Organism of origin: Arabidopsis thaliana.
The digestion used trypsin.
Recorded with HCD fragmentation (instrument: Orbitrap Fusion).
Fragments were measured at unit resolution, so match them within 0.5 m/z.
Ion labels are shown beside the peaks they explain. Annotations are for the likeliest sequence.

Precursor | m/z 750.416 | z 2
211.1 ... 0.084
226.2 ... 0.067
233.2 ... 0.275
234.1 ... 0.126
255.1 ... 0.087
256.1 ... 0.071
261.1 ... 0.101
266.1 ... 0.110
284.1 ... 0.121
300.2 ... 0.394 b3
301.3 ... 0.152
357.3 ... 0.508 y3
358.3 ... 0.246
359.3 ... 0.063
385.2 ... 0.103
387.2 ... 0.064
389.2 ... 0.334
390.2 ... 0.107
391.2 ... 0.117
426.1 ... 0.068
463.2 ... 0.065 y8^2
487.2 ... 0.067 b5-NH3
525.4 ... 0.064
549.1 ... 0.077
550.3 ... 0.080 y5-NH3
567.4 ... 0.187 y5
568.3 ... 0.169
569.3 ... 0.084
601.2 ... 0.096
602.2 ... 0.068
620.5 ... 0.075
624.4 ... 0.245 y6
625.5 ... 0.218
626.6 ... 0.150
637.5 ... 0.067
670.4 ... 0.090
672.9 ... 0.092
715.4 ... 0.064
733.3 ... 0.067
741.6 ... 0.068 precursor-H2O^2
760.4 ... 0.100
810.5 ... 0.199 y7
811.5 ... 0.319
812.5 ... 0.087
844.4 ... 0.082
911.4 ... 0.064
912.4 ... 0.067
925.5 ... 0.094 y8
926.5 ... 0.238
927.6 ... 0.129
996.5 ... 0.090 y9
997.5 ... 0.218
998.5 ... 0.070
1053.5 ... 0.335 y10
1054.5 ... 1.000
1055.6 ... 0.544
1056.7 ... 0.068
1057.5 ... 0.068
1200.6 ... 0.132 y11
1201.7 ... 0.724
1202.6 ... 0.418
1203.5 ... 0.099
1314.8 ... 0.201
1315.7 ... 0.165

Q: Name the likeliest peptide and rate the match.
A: SVLFGADWGPLPLK [99%]

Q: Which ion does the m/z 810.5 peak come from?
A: The signal at m/z 810.5 corresponds to y7, namely the last 7 residues (WGPLPLK), charge 1+.

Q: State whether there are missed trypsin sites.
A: None present.

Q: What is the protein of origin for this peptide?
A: Universal stress protein PHOS32 (PHOS32, Q8VYN9), residues 87 to 100 (other genes whose proteins hold it: 1).

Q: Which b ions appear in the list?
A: b3.